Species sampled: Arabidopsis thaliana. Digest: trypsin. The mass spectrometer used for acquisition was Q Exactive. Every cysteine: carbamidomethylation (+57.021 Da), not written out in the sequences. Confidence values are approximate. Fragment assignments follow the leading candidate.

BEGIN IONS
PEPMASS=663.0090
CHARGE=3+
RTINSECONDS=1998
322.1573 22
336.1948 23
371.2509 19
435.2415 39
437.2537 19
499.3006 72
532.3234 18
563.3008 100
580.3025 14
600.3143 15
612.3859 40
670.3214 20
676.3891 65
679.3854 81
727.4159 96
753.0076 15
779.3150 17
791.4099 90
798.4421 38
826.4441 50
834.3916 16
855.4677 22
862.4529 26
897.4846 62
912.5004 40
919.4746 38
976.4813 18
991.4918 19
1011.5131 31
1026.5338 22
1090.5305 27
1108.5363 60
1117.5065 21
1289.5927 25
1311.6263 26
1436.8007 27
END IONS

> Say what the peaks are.
y2	322.1573
y3	435.2415
b4	437.2537
y4-CH4SO	499.3006
b5-H2O	532.3234
y4	563.3008
y5-CH4SO	612.3859
y5	676.3891
b6	679.3854
y6-CH4SO	727.4159
y6	791.4099
b7	826.4441
y7	862.4529
b8	897.4846
y9-CH4SO	912.5004
y8	919.4746
y9	976.4813
b9	1011.5131
y10-CH4SO	1026.5338
y10	1090.5305
b11-NH3	1108.5363
b13	1311.6263

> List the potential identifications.
VVHTIEFANGGADIQIM(+15.99)R (confident)

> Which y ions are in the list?
y2, y3, y4, y5, y6, y7, y8, y9 and y10.